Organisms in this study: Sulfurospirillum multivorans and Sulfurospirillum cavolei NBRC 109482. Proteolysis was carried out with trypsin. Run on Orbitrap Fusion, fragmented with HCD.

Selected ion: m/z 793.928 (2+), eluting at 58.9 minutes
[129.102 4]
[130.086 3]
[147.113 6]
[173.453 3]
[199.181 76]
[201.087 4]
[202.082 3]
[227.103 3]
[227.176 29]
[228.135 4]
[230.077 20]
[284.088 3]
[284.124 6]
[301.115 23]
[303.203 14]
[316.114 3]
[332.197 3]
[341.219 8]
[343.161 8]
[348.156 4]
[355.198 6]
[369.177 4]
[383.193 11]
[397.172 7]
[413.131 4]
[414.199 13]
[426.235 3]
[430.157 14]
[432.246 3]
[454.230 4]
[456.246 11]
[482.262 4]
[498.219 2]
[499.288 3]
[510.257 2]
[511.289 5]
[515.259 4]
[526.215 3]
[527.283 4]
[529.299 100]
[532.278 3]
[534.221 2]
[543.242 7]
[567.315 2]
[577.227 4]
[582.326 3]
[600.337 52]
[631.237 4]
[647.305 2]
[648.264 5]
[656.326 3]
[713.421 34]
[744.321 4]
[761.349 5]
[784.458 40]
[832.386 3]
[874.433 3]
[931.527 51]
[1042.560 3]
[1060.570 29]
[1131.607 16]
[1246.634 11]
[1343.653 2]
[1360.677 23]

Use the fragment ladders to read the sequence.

Given a precursor m/z of 793.928 and a charge of 2+, the neutral mass equals 1585.841 Da.

y-ion ladder, read starting at the C-terminus, from H2O plus a proton (19.018):
y1 147.113: +128.095 = K
y? 303.203: +156.090 = tentatively R, or G + V, order unknown
y? 432.246: +129.043 = E
y? 529.299: +97.053 = P
y? 600.337: +71.038 = A
y? 713.421: +113.084 = L/I
y? 784.458: +71.037 = A
y? 931.527: +147.069 = F
y? 1060.570: +129.043 = E
y? 1131.607: +71.037 = A
y? 1246.634: +115.027 = D
y? 1360.677: +114.043 = N
From the end of the y ladder to the whole peptide (MH+): 226.17 = a gap consistent with L/I + L/I

Series: b; read from: N-terminus; start: a proton (1.007):
b2 227.176: +226.169 = a gap consistent with L/I + L/I
b3 341.219: +114.043 = N
b4 456.246: +115.027 = D
b5 527.283: +71.037 = A
b6 656.326: +129.043 = E
b8 874.433: +218.107 = tentatively A + F, order unknown

Result: [226.169]NDAEFALAPE[156.090]K, incomplete where a mass is shown. I and L are not distinguished.

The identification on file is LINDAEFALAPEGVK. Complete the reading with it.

- LI: calculated 226.168, observed 226.169
- GV: calculated 156.090, observed 156.090
Its calculated mass is 1585.835 Da, and the precursor gives 1585.841.

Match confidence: 99%
Fragment annotation:
m/z 147.113: y1
m/z 303.203: y3
m/z 432.246: y4
m/z 529.299: y5
m/z 600.337: y6
m/z 713.421: y7
m/z 784.458: y8
m/z 931.527: y9
m/z 1060.570: y10
m/z 1131.607: y11
m/z 1246.634: y12
m/z 1360.677: y13
m/z 227.176: b2
m/z 341.219: b3
m/z 456.246: b4
m/z 527.283: b5
m/z 656.326: b6
m/z 874.433: b8
m/z 129.102: y1-H2O
m/z 130.086: y1-NH3
m/z 511.289: y5-H2O
m/z 582.326: y6-H2O
m/z 1042.560: y10-H2O
m/z 1343.653: y13-NH3
m/z 510.257: b5-NH3
m/z 199.181: a2
m/z 499.288: a5
m/z 201.087: internal AE
m/z 202.082: internal ND-CO
m/z 227.103: internal PE
m/z 228.135: internal IN
m/z 230.077: internal ND
m/z 284.124: internal PEG
m/z 301.115: internal NDA
m/z 316.114: internal DAE
m/z 332.197: internal FAL
m/z 343.161: internal IND
m/z 348.156: internal AEF
m/z 383.193: internal PEGV
m/z 414.199: internal INDA
m/z 430.157: internal NDAE